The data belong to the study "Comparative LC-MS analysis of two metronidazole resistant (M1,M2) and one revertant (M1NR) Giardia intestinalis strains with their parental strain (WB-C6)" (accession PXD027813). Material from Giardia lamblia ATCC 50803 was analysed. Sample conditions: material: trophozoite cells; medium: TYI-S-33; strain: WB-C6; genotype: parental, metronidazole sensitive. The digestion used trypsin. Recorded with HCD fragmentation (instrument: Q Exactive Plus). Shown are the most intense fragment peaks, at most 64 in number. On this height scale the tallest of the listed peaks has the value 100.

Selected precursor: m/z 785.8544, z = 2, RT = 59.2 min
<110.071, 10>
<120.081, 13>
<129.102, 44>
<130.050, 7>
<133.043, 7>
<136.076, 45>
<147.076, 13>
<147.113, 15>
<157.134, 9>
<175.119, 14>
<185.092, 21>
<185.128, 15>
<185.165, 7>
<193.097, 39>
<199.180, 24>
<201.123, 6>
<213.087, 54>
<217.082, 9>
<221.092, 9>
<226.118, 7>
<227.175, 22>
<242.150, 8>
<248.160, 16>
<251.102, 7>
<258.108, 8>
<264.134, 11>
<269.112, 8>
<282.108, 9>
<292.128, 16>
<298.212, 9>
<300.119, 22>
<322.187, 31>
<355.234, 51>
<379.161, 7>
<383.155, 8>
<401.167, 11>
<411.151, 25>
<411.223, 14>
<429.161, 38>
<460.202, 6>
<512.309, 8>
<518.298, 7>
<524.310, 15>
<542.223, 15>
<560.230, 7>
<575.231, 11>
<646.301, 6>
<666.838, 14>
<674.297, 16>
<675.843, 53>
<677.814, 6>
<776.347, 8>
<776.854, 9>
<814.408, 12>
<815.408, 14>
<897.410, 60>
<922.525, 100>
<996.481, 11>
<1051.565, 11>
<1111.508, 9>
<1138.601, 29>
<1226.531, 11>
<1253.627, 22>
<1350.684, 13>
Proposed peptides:
#1 TDKDDVPESFDFR, 0.99
Formula: C68H99N17O26
Calculated monoisotopic mass: 1569.6947 Da
Mass error: -0.3 ppm
Matched intensity: 18%
Cleavages seen: 7 of 12
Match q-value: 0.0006
Peptide ends: one end was not made by the enzyme
Order not fixed by the main ion series: T1-D2, P7-D11
Peak labels: imm F = 120.081; y1 = 175.119; b2 = 217.082; y2 = 322.187; b4 = 460.202; b5 = 575.231; a6 = 646.301; b6 = 674.297; y11++ = 677.814; parent-H2O++ = 776.854; y7 = 897.410; y8 = 996.481; y9 = 1111.508; y10 = 1226.531